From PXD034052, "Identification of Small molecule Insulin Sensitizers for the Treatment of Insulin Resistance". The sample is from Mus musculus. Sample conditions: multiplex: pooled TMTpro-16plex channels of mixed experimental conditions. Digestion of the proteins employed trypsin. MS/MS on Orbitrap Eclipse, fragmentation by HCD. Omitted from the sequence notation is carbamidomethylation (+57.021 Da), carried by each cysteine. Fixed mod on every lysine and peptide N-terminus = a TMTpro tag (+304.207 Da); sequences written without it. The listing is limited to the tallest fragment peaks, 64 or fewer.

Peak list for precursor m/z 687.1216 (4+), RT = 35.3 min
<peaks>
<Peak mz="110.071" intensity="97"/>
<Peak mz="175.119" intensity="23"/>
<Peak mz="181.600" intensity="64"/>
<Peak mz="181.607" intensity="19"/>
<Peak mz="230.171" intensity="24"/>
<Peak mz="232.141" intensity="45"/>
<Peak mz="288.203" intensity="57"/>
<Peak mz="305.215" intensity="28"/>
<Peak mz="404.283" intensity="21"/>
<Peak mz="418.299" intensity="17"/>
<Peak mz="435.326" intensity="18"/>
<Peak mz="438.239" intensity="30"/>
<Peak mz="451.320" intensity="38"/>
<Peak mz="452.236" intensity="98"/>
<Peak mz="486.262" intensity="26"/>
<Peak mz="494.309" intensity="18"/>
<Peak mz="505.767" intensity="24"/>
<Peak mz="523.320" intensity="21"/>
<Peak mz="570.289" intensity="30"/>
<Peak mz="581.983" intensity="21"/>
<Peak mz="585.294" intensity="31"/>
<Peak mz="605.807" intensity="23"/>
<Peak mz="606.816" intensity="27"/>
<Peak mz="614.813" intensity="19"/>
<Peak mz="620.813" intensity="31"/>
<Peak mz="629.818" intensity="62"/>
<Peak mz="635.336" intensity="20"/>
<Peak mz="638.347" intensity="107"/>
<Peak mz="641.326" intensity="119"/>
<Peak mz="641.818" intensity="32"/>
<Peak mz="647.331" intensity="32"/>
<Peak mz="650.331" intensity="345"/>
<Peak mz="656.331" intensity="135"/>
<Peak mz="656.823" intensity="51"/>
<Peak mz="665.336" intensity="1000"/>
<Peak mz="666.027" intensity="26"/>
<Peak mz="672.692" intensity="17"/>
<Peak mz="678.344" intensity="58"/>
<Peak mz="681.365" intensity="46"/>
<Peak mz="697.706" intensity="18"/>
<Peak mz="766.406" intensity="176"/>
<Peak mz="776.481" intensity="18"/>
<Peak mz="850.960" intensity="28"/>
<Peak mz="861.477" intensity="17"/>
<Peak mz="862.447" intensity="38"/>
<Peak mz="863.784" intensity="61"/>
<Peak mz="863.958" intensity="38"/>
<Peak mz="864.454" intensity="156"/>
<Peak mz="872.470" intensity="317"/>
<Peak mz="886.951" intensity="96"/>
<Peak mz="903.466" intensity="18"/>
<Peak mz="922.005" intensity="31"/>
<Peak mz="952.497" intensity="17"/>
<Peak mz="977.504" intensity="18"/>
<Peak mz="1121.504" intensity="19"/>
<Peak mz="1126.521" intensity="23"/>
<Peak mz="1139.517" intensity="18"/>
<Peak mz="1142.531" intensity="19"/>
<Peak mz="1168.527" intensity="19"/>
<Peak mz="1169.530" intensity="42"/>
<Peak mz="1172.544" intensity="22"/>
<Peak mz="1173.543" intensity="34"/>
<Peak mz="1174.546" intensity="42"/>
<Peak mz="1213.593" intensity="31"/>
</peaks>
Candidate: FADQHVPGSPFSVKVTGEGR and a sodium ion in place of a proton (+21.982 Da), position not fixed by the fragments (prob. 0.40)
Measured neutral mass: 2744.457 Da
Marked peaks: 872.470 = y14++, 766.406 = b4, 638.347 = b3, 452.236 = b5++, 110.071 = imm(H), 232.141 = y2, 863.958 = y14-NH3++, 922.005 = y15++, 570.289 = b8-NH3++, 305.215 = intact tag, 175.119 = y1, 581.983 = y14+++, 523.320 = b2, 903.466 = b5